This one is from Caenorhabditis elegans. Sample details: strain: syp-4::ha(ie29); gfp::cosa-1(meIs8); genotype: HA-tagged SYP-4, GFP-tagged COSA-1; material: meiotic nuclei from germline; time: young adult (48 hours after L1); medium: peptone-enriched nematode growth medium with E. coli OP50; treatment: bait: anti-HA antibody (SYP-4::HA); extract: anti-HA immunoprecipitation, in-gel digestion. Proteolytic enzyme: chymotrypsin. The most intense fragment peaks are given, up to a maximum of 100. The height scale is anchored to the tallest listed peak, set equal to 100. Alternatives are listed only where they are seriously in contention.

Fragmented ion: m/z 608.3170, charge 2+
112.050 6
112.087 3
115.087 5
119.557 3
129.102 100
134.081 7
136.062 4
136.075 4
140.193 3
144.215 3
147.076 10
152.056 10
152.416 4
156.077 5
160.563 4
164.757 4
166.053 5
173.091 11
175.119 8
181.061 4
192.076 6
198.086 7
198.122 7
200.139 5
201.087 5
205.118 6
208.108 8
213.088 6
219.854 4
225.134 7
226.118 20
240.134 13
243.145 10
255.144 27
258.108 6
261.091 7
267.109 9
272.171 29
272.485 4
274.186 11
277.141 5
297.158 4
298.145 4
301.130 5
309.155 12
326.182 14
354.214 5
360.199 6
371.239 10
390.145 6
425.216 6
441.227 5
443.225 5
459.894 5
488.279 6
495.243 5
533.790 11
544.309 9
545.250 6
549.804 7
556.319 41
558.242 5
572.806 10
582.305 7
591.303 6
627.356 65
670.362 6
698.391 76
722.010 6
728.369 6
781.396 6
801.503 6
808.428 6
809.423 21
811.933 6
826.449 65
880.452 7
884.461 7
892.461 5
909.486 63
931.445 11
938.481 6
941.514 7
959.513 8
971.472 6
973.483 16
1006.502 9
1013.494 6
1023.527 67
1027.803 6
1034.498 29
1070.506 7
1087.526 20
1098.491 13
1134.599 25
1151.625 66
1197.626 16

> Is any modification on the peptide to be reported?
Yes: oxidation on M3.

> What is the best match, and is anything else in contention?
KNM[+15.9949]QAAGQVPR, probability 0.99

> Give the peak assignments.
y7 at 698.39 | y10-64 at 1023.53 | y6 at 627.36 | y8 at 826.45 | y9-64 at 909.49 | y5 at 556.32 | y2 at 272.17 | y2-17 at 255.14 | y8-17 at 809.42 | b2-17 at 226.12 | y10 at 1087.53 | y9 at 973.48 | b3-64 at 326.18 | y3 at 371.24 | b2 at 243.15 | y1 at 175.12 | b2-18 at 225.13 | y10-17 at 1070.51 | int NM[+15.9949]Q at 390.15 | b8-64 at 781.40 | y3-17 at 354.21 | immonium R-17 at 112.09

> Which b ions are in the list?
b2.

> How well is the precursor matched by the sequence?
The theoretical m/z is 608.3168, which gives an error of +0.4 ppm.

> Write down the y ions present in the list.
y1, y2, y3, y5, y6, y7, y8, y9 and y10.

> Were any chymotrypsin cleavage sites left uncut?
It has none.